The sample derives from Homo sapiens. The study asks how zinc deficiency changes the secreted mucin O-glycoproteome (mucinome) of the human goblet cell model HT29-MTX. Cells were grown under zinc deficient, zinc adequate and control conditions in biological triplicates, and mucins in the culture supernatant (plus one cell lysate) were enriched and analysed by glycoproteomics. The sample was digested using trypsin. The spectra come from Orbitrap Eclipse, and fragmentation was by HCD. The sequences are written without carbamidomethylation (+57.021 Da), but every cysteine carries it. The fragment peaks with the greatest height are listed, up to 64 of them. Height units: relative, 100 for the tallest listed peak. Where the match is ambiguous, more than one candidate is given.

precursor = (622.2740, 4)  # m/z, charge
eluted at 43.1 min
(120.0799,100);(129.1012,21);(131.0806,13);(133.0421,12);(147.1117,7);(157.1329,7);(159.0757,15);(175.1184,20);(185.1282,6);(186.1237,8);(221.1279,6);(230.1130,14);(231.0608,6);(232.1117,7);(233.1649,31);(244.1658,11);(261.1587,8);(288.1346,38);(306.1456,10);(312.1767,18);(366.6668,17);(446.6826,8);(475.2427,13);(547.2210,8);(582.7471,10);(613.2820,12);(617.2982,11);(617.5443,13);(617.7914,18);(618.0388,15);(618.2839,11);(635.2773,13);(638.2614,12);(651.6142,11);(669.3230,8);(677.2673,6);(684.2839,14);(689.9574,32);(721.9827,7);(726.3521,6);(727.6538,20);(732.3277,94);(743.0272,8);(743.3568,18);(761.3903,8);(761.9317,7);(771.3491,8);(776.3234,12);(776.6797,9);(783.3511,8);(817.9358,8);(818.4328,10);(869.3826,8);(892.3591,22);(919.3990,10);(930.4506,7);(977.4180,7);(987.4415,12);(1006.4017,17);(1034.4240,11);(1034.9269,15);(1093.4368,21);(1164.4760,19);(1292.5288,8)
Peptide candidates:
1. GTFLDDTGKCVQASNCPCYHR (99%)
Formula: C102H156N32O35S3 | Monoisotopic mass: 2485.0573 Da | Intensity explained: 68% | Cleavages seen: 16 of 20 | Measured neutral mass: 2485.067 Da | Order not shown by the fragments: G1-T2, T7-K9, C10-V11
Labelled peaks: 120.08 F immonium; 131.08 a2; 133.04 C(cam) immonium; 159.08 b2; 175.12 y1; 186.12 int. GK; 231.06 int. DD; 233.16 int. FL-28; 261.16 int. FL; 288.13 b3-18; 306.15 b3; 312.18 y2; 366.67 y5^2; 446.68 y6^2; 475.24 y3; 547.22 y8^2; 582.75 y9^2; 635.28 y4; 638.26 y10-17^2; 651.61 y16^3; 689.96 y17^3; 727.65 y18^3; 732.33 y5; 776.32 y12^2; 776.68 y19^3; 892.36 y6; 919.40 y15^2; 1006.40 y7; 1034.42 y17^2; 1034.93 y17^2+i; 1093.44 y8; 1164.48 y9; 1292.53 y10